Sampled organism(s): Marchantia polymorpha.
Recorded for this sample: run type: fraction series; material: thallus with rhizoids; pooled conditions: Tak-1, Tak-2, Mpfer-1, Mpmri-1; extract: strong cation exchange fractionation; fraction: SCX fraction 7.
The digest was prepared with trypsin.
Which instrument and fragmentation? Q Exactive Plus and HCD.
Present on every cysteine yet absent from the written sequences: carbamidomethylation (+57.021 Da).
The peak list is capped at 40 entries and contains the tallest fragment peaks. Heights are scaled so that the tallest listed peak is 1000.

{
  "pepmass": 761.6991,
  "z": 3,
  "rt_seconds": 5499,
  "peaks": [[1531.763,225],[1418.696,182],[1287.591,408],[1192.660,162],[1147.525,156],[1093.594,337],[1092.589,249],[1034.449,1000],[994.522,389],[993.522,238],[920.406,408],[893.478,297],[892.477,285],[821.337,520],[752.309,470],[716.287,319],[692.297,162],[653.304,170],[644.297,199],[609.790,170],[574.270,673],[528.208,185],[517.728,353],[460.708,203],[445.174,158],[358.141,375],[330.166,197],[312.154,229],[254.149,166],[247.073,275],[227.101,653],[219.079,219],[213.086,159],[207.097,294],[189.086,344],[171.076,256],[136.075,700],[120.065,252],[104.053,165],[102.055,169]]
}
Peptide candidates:
#1 RYENEEVNLASLIPEMSTST (prob. 99%)
PTMs: none | Theoretical neutral mass: 2282.0736 Da | Matched intensity: 70% | Bonds covered: 11 of 19 | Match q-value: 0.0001 | Source protein: mitogen-activated protein kinase kinase (AXG93_3384s1920, A0A176WF22) | Organism: Marchantia polymorpha | Order taken from the database: R1-E5, P14-T18
Interpreted peaks:
* 1034.449 = b8
* 136.075 = Imm-Y
* 574.270 = b9²⁺
* 227.101 = int PE
* 821.337 = b6
* 752.309 = y7
* 1287.591 = b11-H2O
* 920.406 = b7
* 358.141 = int PEM
* 517.728 = b8²⁺
* 189.086 = y2-H2O
* 207.097 = y2
* 120.065 = y1
* 1531.763 = b13
* 219.079 = int MS
* 460.708 = b7²⁺
* 644.297 = b11-H2O²⁺
* 1418.696 = b12
* 653.304 = b11²⁺
* 609.790 = b10²⁺
* 102.055 = y1-H2O
* 104.053 = Imm-M
* 692.297 = b5
* 445.174 = int PEMS
* 1147.525 = b9